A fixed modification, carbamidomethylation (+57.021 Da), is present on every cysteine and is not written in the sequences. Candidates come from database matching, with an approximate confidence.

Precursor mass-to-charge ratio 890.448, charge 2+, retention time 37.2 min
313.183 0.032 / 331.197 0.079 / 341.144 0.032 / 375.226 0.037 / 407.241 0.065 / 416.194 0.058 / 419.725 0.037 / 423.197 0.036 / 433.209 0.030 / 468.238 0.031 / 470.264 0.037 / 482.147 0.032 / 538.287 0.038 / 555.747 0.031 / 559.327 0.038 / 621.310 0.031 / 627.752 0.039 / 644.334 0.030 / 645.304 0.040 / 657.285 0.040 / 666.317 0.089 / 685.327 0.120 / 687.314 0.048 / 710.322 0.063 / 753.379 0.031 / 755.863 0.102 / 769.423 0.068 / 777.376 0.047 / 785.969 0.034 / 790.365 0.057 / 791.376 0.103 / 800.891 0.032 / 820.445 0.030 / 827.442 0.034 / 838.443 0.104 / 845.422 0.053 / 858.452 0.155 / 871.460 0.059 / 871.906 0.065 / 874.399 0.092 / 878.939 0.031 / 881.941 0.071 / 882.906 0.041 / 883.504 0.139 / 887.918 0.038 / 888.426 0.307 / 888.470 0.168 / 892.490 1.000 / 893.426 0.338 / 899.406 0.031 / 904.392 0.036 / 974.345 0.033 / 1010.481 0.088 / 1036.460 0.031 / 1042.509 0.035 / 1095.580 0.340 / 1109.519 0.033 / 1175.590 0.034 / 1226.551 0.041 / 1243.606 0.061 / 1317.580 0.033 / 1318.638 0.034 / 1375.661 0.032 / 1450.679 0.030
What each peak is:
559.327,y(5)
883.504,y(8)
1095.580,y(10)
755.863,y(13)^2+
791.376,y(14)^2+
407.241,b(4)
538.287,b(5)
685.327,b(6)
1010.481,b(9)
753.379,y(7)-NH3
858.452,precursor-CH4SO^2+
881.941,precursor-NH3^2+
Match: VVAHMM[Oxidation]PDLPNVGVER [0.90]; alternatively VVAHM[Oxidation]MPDLPNVGVER [0.05]
The peaks do not settle the modification site.
Mods: oxidation on M6 | Calculated monoisotopic mass: 1778.8808 Da | Share of listed intensity explained: 25% | Bond coverage: 8 of 15 | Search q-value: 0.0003 | Residues whose order the peaks leave open: P7-D8, P10-N11, V12-R16

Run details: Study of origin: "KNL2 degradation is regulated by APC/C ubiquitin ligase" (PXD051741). Organism(s): Arabidopsis thaliana. Sample conditions: extract: IgG bead affinity purification, in-gel tryptic digest. Proteolysis: trypsin. Source instrument: maXis.